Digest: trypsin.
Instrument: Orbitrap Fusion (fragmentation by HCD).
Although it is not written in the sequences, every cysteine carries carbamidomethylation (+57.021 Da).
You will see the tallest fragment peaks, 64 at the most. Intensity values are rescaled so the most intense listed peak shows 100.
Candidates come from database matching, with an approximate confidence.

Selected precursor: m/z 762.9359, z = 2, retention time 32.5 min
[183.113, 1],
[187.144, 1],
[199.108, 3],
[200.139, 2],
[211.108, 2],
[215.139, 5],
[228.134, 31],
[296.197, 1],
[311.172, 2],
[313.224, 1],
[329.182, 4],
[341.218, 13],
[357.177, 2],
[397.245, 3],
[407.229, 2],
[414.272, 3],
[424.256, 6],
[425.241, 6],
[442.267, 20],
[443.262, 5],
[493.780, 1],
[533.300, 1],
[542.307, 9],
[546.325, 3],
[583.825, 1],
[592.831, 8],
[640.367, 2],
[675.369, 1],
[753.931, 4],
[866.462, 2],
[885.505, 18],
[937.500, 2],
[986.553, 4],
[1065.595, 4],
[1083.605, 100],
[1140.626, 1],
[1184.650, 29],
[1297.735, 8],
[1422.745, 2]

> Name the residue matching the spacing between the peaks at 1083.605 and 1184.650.
With a residue mass of 101.048, threonine (T) matches the gap of 101.045.

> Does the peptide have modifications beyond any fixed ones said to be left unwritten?
None.

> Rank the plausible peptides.
  LNITPTPLESQLAK - confident, 99%

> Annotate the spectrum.
IT-CO internal 187.144 | TP internal 199.108 | a2 200.139 | b2-NH3 211.108 | IT internal 215.139 | b2 228.134 | NIT-H2O internal 311.172 | a3 313.224 | NIT internal 329.182 | b3 341.218 | a4 414.272 | b4-H2O 424.256 | b4-NH3 425.241 | b4 442.267 | y9++ 493.780 | y10-H2O++ 533.300 | y10++ 542.307 | y5 546.325 | y11-H2O++ 583.825 | y11++ 592.831 | b6 640.367 | y6 675.369 | prec-H2O++ 753.931 | y8 885.505 | y9 986.553 | y10-H2O 1065.595 | y10 1083.605 | y11 1184.650 | y12 1297.735

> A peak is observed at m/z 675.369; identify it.
m/z 675.369 is assigned as y6, that is, the last 6 residues (ESQLAK), charge 1+.